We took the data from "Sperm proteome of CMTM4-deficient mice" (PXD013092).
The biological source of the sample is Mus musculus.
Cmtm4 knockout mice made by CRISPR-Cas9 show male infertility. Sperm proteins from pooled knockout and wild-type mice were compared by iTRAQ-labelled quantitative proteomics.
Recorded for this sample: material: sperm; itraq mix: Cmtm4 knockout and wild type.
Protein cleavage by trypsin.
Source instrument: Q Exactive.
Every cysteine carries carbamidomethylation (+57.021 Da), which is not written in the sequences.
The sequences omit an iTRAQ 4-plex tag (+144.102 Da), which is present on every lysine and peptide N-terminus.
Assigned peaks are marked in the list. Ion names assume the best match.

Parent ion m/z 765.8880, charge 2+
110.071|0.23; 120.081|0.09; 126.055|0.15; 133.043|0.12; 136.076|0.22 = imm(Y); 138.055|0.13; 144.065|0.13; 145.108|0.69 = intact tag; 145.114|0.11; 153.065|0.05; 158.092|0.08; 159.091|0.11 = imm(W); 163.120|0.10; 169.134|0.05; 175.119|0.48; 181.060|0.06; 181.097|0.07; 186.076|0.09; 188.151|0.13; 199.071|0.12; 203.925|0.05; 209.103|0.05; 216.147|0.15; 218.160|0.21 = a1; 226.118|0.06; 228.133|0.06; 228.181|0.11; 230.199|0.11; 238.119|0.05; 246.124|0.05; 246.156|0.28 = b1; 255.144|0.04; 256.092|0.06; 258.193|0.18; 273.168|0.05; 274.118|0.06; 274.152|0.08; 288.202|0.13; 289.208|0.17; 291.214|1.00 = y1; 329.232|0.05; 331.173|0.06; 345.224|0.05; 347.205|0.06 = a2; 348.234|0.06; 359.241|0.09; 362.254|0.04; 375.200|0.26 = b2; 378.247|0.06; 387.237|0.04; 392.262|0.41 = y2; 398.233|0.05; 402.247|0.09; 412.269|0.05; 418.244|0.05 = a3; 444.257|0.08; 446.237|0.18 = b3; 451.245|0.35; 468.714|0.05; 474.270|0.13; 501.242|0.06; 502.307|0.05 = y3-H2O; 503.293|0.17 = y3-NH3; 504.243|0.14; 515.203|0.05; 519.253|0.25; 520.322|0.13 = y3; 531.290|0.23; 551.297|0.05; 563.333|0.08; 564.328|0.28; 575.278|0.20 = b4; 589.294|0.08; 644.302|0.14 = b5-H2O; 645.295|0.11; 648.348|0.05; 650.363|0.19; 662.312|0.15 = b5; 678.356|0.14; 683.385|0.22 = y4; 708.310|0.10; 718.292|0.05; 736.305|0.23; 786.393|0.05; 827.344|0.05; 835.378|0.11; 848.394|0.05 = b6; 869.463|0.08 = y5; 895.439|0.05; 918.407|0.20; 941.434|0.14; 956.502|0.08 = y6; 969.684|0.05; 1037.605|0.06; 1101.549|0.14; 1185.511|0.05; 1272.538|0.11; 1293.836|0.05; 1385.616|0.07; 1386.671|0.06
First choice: TEAESWYQTK [99%]
PTMs: only the fixed ones; Molecular formula: C63[13C]6H103N15[15N]2O22; Explained intensity: 37%; Neutral mass: 1529.761 Da; Order not shown by the fragments: none